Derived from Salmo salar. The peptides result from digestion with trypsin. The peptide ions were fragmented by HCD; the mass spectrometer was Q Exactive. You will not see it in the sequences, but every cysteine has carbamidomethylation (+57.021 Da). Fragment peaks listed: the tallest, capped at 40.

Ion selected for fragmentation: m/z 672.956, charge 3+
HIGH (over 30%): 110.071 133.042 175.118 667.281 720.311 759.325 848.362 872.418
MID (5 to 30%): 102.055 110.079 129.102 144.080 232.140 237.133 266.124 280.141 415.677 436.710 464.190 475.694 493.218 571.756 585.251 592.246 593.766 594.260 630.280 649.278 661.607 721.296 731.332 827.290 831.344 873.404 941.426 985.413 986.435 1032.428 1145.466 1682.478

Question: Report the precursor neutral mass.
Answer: 2015.846 Da, i.e. (m/z − 1.00728) × 3.

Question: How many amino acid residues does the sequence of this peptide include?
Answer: Its length is 16 residues.

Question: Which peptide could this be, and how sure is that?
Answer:
  GRDTEAELCHQQQCER: very strong

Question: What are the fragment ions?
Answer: 102.055 is imm. E; 110.071 is imm. H; 133.042 is imm. C(cam); 175.118 is y1; 266.124 is int(HQ); 415.677 is y6-18^2; 436.710 is b8^2; 464.190 is y3; 493.218 is y7^2; 585.251 is b10^2; 592.246 is y4; 630.280 is b6; 649.278 is b11^2; 667.281 is precursor-17^3; 720.311 is y5; 721.296 is y11-17^2; 731.332 is a7; 759.325 is b7; 831.344 is y6-17; 848.362 is y6; 872.418 is b8; 985.413 is y7; 1032.428 is b9; 1145.466 is y8

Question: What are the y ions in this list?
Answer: y1, y3, y4, y5, y6, y7 and y8.

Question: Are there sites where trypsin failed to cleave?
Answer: The chain stayed uncut after R2, which makes 1.

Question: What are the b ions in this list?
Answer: b6, b7, b8, b9, b10 and b11.

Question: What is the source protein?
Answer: A disintegrin and metalloproteinase with thrombospondin motifs 13 (adamts13, A0A1S3NJZ7), residues 552 to 567.